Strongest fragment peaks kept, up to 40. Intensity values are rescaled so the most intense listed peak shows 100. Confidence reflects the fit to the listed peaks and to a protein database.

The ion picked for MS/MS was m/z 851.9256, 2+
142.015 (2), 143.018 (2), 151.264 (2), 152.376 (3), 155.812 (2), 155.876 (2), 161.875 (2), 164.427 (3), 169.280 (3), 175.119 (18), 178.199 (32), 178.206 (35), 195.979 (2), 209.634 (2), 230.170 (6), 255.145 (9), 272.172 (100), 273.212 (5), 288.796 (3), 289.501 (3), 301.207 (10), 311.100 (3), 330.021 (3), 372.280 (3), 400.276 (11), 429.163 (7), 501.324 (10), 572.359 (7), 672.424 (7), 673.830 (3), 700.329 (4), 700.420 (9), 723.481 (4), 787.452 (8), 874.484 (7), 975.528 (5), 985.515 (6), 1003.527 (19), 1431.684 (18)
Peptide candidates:
1. (+229.16)-AVTAQSSEPSEDPR [0.99]
Monoisotopic mass: 1701.8372 Da | Explained intensity: 70% | Cleavages seen: 10 of 13 | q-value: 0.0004
Peaks accounted for:
ion	m/z
y1	175.119
y2	272.172
y6	700.329
b1	301.207
b2	400.276
b3	501.324
b4	572.359
b5	700.420
b6	787.452
b7	874.484
b8	1003.527
b12	1431.684
y2-NH3	255.145
b8-H2O	985.515
a1	273.212
a2	372.280
a5	672.424
a8	975.528
int PSED	429.163
whole tag	230.170

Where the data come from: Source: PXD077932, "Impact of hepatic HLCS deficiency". Taxon: Mus musculus. Experimental condition: run type: fraction series; material: liver; genotype: Hlcs floxed; time: 24 h fasted; tmt mix: eGFP-injected control and iCre-injected Hlcs liver knockout; fraction: 3. Proteolysis was carried out with trypsin. Peptides were fragmented with HCD and the spectra were recorded on Orbitrap Fusion Lumos.